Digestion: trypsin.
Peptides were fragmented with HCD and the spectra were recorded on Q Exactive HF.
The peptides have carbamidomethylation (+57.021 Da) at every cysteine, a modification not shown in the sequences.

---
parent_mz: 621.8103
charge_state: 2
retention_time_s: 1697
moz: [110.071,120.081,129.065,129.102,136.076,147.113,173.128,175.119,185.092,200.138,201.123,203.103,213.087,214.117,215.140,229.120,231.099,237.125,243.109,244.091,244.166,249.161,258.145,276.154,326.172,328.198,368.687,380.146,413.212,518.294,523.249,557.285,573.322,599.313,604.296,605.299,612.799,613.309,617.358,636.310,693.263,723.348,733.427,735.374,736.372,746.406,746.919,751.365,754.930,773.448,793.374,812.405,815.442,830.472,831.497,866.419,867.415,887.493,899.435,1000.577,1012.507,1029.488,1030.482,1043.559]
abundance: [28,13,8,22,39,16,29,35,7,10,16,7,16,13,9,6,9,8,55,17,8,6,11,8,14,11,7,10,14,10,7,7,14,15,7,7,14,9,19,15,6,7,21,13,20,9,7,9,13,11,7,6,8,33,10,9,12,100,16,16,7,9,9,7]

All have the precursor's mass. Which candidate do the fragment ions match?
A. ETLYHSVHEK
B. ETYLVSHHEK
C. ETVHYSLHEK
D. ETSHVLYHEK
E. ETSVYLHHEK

The answer is A. Matched b and y ion counts: 10 for A, 8 for B, 6 for C, 6 for D and 6 for E.

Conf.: 99%
Assigned peaks:
- 110.071: immonium H
- 129.102: y1-H2O+
- 136.076: immonium Y
- 147.113: y1+
- 203.103: a2+
- 213.087: b2-H2O+
- 231.099: b2+
- 258.145: y2-H2O+
- 276.154: y2+
- 326.172: b3-H2O+
- 368.687: y6++
- 413.212: y3+
- 557.285: y9++
- 599.313: y5+
- 612.799: p-H2O++
- 736.372: y6+
- 899.435: y7+
- 1012.507: y8+